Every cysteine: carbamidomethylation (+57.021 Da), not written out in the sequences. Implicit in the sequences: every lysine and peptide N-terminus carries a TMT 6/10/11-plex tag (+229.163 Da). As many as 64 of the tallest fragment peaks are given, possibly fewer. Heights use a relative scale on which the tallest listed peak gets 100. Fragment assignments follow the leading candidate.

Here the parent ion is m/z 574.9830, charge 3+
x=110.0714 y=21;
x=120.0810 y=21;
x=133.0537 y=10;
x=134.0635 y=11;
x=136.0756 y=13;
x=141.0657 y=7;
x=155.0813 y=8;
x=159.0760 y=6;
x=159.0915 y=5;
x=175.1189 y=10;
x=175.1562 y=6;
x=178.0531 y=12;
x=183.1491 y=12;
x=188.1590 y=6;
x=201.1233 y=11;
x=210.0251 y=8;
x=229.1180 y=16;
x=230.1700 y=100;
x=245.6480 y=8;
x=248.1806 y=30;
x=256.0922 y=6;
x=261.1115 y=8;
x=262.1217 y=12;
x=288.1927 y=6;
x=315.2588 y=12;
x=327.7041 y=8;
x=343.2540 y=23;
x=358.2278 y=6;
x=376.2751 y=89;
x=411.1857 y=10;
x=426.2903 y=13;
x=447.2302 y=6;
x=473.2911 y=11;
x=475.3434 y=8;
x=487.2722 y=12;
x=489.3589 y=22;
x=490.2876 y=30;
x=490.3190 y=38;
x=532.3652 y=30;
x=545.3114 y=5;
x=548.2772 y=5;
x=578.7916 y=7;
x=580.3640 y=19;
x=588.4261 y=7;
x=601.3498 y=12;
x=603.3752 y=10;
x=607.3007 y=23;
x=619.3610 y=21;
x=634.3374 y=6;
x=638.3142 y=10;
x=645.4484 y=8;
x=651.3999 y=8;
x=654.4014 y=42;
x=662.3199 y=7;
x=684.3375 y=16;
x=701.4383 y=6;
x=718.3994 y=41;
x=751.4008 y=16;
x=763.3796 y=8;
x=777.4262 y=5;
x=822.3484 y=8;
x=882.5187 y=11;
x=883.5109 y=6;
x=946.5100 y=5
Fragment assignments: y1 +K at 376.2751; y2 +N at 490.3190; y3 +E at 619.3610; y5 +GT at 777.4262; b1 +I at 343.2540; b2 +M[Oxidation] at 490.2876; b3 +I at 603.3752; b4 +D at 718.3994; b6 +LD at 946.5100; y2-NH3 at 473.2911; y3-H2O at 601.3498; b2-CH4SO at 426.2903; b4-CH4SO at 654.4014; a1 at 315.2588; whole tag at 230.1700
Hits:
#1 IM[Oxidation]IDLDGTENK [very strong]
Monoisotopic mass: 1721.9275 Da | Mass error: -0.2 ppm | Explained intensity: 46% | Cleavages seen: 8 of 10 | Measured neutral mass: 1721.927 Da | Order not shown by the fragments: L5-D6, G7-T8
Probable co-eluting peptide: TFCIPHGGGGPGMGPIGVK (4+), giving y2 at 475.3434; y3 at 532.3652; b3 at 638.3142; y4 at 645.4484; b4 at 751.4008

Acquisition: Digestion of the proteins employed trypsin.